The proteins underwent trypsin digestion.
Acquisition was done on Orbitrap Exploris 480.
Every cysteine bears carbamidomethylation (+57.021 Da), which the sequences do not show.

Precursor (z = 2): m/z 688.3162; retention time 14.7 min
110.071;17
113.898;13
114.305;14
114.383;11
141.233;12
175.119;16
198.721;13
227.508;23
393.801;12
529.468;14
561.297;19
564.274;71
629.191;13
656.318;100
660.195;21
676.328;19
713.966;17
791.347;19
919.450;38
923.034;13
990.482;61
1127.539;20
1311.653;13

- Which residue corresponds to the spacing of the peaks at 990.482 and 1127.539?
  Delta = 137.057; match: histidine (H) (residue mass 137.059).

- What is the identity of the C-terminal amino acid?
  R = arginine.

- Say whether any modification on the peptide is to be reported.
  Yes, it carries oxidation on M1.

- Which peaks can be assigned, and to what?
  175.12 -> y1, 561.30 -> y5, 676.33 -> y6, 791.35 -> y7, 919.45 -> y8, 990.48 -> y9, 1127.54 -> y10, 564.27 -> y10++, 656.32 -> p-CH4SO++, 110.07 -> immonium H

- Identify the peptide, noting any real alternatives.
  M[Oxidation]THAKDDSEVAR (very strong, 99%)

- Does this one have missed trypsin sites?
  1 missed, following K5.

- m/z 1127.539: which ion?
  You are looking at y10 at m/z 1127.539, which corresponds to the last 10 residues (HAKDDSEVAR), charge 1+.